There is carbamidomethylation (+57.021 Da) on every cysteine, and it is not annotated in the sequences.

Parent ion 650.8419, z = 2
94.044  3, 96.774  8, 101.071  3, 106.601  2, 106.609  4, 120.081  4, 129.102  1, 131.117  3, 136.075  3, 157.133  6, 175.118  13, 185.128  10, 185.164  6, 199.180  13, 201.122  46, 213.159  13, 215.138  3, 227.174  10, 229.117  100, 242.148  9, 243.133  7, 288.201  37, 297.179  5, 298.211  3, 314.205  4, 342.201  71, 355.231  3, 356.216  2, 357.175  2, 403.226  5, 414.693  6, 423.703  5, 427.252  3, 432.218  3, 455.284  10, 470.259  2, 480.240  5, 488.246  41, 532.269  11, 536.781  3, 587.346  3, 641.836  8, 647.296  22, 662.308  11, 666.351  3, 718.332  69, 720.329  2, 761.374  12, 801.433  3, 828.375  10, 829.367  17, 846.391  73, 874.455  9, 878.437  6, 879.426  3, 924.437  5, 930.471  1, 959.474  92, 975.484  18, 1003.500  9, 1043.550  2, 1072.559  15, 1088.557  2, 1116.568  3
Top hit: DLILQADEDLR (very strong)
Mods: none
Molecular formula: C55H93N15O21
Cleavages seen: 9 of 10
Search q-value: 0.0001
Observed mass: 1299.669 Da
Fragment annotation: y1 at 175.118, y2 at 288.201, y3 at 403.226, y4 at 532.269, y5 at 647.296, y6 at 718.332, y7 at 846.391, y7++ at 423.703, y8 at 959.474, y8++ at 480.240, y9 at 1072.559, y9++ at 536.781, b2 at 229.117, b3 at 342.201, b4 at 455.284, y7-H2O at 828.375, y7-NH3 at 829.367, y7-H2O++ at 414.693, a2 at 201.122, a3 at 314.205, precursor-H2O++ at 641.836, internal-LI-CO at 199.180, internal-LI at 227.174, internal-LQ at 242.148, internal-ILQ at 355.231, Q immonium at 101.071

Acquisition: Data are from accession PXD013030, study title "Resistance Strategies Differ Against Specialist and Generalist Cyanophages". Sample conditions: organism: Synechococcus; treatment: cyanophage infection. Proteins were proteolysed with trypsin. Run on Q Exactive, fragmented with HCD.